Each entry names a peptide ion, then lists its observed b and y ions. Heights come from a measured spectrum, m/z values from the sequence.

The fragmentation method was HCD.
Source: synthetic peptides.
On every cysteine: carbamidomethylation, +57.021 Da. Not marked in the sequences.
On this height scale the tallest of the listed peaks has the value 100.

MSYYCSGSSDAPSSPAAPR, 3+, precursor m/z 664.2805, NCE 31
175.119 (37) <y1>
219.080 (56) <b2>
256.153 (32) <y5 2+>
272.172 (27) <y2>
299.669 (6) <y6 2+>
343.209 (12) <y3>
382.143 (17) <b3>
391.711 (49) <y8 2+>
414.246 (7) <y4>
427.230 (4) <y9 2+>
511.299 (90) <y5>
545.206 (11) <b4>
598.331 (43) <y6>
643.802 (2) <y14 2+>
685.363 (54) <y7>
705.237 (3) <b5>
782.416 (100) <y8>
792.269 (1) <b6>
849.291 (1) <b7>
853.453 (11) <y9>
886.881 (3) <y17 2+>
930.397 (1) <y18 2+>
936.323 (1) <b8>
968.480 (8) <y10>
1055.512 (8) <y11>
1138.382 (5) <b10>
1142.544 (1) <y12>
1199.565 (1) <y13>
1209.419 (1) <b11>

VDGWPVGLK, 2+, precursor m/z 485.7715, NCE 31
147.113 (20) <y1>
215.103 (32) <b2>
257.173 (2) <y5 2+>
260.197 (17) <y2>
272.124 (14) <b3>
317.218 (19) <y3>
350.213 (3) <y6 2+>
416.287 (3) <y4>
513.340 (100) <y5>
555.256 (1) <b5>
654.325 (2) <b6>
699.419 (10) <y6>
711.346 (22) <b7>
756.440 (59) <y7>
871.467 (50) <y8>

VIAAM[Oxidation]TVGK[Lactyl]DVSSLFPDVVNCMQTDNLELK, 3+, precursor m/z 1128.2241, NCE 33
147.113 (47) <y1>
213.160 (39) <b2>
260.197 (67) <y2>
284.197 (39) <b3>
355.234 (18) <b4>
389.239 (35) <y3>
502.269 (36) <b5>
502.324 (23) <y4>
537.779 (46) <b10 2+>
587.313 (39) <b11 2+>
603.317 (28) <b6>
616.366 (52) <y5>
702.385 (58) <b7>
731.393 (34) <y6>
759.407 (12) <b8>
832.441 (79) <y7>
959.523 (32) <b9>
960.500 (65) <y8>
961.953 (10) <y16 2+>
1074.550 (100) <b10>
1091.540 (65) <y9>
1173.618 (37) <b11>
1260.650 (11) <b12>

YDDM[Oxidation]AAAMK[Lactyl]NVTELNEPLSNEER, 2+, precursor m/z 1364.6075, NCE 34
175.119 (100) <y1>
304.162 (87) <y2>
394.124 (55) <b3>
541.160 (60) <b4>
634.279 (90) <y5>
747.363 (100) <y6>

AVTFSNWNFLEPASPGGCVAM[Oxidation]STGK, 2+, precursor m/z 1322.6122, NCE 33
171.113 (46) <b2>
204.134 (36) <y2>
305.182 (46) <y3>
392.214 (100) <y4>
539.249 (77) <y5>
610.286 (88) <y6>
806.383 (64) <b7>
1067.495 (54) <b9>

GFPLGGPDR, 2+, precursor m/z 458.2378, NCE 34
175.119 (26) <y1>
205.097 (4) <b2>
302.150 (3) <b3>
307.666 (1) <y6 2+>
356.193 (18) <y7 2+>
387.199 (4) <y3>
444.220 (8) <y4>
501.242 (100) <y5>
614.326 (53) <y6>
711.378 (37) <y7>

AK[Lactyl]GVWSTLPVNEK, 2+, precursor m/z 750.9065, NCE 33
147.113 (21) <y1>
272.160 (48) <b2>
276.155 (3) <y2>
329.182 (73) <b3>
390.198 (19) <y3>
428.250 (14) <b4>
489.267 (3) <y4>
586.320 (100) <y5>
614.330 (3) <b5>
699.404 (10) <y6>
800.451 (12) <y7>
887.483 (29) <y8>
1073.563 (50) <y9>
1172.631 (5) <y10>
1229.652 (26) <y11>

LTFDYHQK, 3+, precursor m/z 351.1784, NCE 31
138.089 (1) <y2 2+>
147.113 (28) <y1>
206.619 (4) <y3 2+>
215.139 (17) <b2>
275.171 (19) <y2>
288.150 (17) <y4 2+>
345.664 (11) <y5 2+>
412.230 (32) <y3>
419.198 (55) <y6 2+>
453.211 (1) <b7 2+>
469.722 (37) <y7 2+>
477.234 (2) <b4>
575.294 (42) <y4>
690.321 (100) <y5>
837.389 (12) <y6>

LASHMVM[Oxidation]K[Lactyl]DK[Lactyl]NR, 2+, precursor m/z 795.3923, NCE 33
175.119 (100) <y1>
185.128 (24) <b2>
289.162 (13) <y2>
409.219 (75) <b4>
489.278 (91) <y3>
540.260 (72) <b5>
604.305 (45) <y4>
639.328 (38) <b6>
659.816 (59) <y9 2+>
703.332 (37) <y10 2+>
804.421 (58) <y5>
951.456 (47) <y6>
1050.525 (75) <y7>
1181.565 (84) <y8>

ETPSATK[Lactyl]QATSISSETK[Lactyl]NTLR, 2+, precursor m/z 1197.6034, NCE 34
175.119 (51) <y1>
288.203 (4) <y2>
389.251 (8) <y3>
503.294 (13) <y4>
703.410 (13) <y5>
804.457 (28) <y6>
915.442 (5) <b8>
933.500 (12) <y7>
1020.532 (26) <y8>
1082.558 (6) <y19 2+>
1107.564 (100) <y9>
1220.648 (30) <y10>
1307.680 (65) <y11>
1408.728 (73) <y12>
1479.765 (74) <y13>
1607.823 (50) <y14>
1807.940 (16) <y15>
1908.987 (10) <y16>

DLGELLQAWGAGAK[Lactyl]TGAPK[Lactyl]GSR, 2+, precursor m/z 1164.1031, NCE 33
175.119 (15) <y1>
229.118 (14) <b2>
262.151 (3) <y2>
286.140 (12) <b3>
319.172 (10) <y3>
415.182 (24) <b4>
528.266 (23) <b5>
616.341 (56) <y5>
641.350 (11) <b6>
687.378 (12) <y6>
744.400 (23) <y7>
840.446 (15) <b8>
845.448 (28) <y8>
1045.564 (25) <y9>
1116.601 (10) <y10>
1173.622 (52) <y11>
1244.659 (23) <y12>
1301.681 (100) <y13>
1487.760 (55) <y14>
1558.797 (40) <y15>
1686.856 (21) <y16>
1799.940 (9) <y17>